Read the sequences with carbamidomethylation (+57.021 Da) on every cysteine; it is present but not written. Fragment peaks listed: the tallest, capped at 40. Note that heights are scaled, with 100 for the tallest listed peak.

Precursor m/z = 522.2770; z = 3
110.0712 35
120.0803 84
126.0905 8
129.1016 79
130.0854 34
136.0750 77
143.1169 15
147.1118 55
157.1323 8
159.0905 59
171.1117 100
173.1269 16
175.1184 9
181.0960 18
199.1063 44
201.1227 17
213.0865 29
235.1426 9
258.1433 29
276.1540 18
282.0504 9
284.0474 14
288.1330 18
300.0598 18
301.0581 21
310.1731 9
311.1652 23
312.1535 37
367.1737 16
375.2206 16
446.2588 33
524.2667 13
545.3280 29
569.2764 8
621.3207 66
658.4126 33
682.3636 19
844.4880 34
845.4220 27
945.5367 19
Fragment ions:
ion	m/z
y1 +K	147.1118
y2 +Y	310.1731
y4 +DV	524.2667
y5 +P	621.3207
y5++	311.1652
b6	569.2764
b7 +I	682.3636
b8 +Y	845.4220
y1-H2O	129.1016
y1-NH3	130.0854
internal VPD	312.1535
imm H	110.0712
imm F	120.0803
imm Y	136.0750
Possible identities: {"GFGHIGIYVPDVYK": "near certain, 99%"}
PTMs: none
Chemical formula: C76H109N17O19
Monoisotopic mass: 1563.8086 Da
Mass error: +0.4 ppm
Intensity explained: 47%
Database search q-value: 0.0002
Protein: lactoylglutathione lyase (TRIADDRAFT_63308, B3S0P6)
Protein positions: 116-129
Neutral mass: 1563.809 Da

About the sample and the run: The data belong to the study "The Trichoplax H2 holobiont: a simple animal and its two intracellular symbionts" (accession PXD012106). Species of origin: Trichoplax sp. H2. Experimental condition: material: whole animals. For digestion, trypsin was used. The instrument was Q Exactive, and the fragmentation method was HCD.